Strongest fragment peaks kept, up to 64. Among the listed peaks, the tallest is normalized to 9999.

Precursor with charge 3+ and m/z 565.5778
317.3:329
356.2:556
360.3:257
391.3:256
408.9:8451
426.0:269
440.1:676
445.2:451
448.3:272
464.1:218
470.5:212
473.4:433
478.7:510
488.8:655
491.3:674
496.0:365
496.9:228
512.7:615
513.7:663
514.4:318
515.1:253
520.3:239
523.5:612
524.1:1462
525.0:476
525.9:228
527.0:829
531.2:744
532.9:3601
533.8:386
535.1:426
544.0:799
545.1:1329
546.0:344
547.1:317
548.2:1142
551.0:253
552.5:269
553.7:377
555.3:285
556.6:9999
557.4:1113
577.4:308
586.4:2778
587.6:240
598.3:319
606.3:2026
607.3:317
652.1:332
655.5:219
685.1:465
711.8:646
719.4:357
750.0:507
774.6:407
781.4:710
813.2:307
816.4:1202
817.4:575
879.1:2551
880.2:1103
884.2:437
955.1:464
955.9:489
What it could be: {"S[Phospho]PQMPEEPLDMNVK": "99%"}
Modified residues: phosphorylation on S1
Molecular formula: C68H112N17O27PS2
Precursor mass error: +1.4 ppm
Explained intensity: 47%
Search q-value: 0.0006
From protein: Protein Jade-3 (Jade3, Q6IE82)
Residues: 578-591
Taxon: Mus musculus
Measured neutral mass: 1693.712 Da
Stretches of unproven order: S1-M4, P5-E7, M11-K14
Explained peaks:
317.3:329 unassigned
356.2:556 unassigned
360.3:257 unassigned
391.3:256 unassigned
408.9:8451 y_7^2+
426.0:269 unassigned
440.1:676 unassigned
445.2:451 unassigned
448.3:272 unassigned
464.1:218 unassigned
470.5:212 unassigned
473.4:433 unassigned
478.7:510 unassigned
488.8:655 unassigned
491.3:674 y_4
496.0:365 unassigned
496.9:228 unassigned
512.7:615 unassigned
513.7:663 unassigned
514.4:318 unassigned
515.1:253 unassigned
520.3:239 unassigned
523.5:612 unassigned
524.1:1462 b_4
525.0:476 b_4 isotope
525.9:228 unassigned
527.0:829 unassigned
531.2:744 unassigned
532.9:3601 prec-98^3+
533.8:386 unassigned
535.1:426 unassigned
544.0:799 unassigned
545.1:1329 b_9^2+
546.0:344 unassigned
547.1:317 unassigned
548.2:1142 unassigned
551.0:253 unassigned
552.5:269 unassigned
553.7:377 unassigned
555.3:285 unassigned
556.6:9999 unassigned
557.4:1113 unassigned
577.4:308 unassigned
586.4:2778 y_10^2+
587.6:240 unassigned
598.3:319 unassigned
606.3:2026 y_5
607.3:317 y_5 isotope
652.1:332 unassigned
655.5:219 unassigned
685.1:465 unassigned
711.8:646 unassigned
719.4:357 y_6
750.0:507 unassigned
774.6:407 unassigned
781.4:710 b_7-98
813.2:307 unassigned
816.4:1202 y_7
817.4:575 y_7 isotope
879.1:2551 b_7
880.2:1103 b_7 isotope
884.2:437 unassigned
955.1:464 unassigned
955.9:489 unassigned

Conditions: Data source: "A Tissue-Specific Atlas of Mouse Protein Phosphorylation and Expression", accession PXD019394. The sample comes from Mus musculus. Experimental condition: run type: fraction series; material: testis; extract: phosphopeptides, SCX-IMAC enrichment; fraction: 3. The proteins underwent trypsin digestion. Instrument: LTQ Orbitrap; fragmentation: CID. Low-resolution MS/MS; allow 0.5 m/z on fragment masses.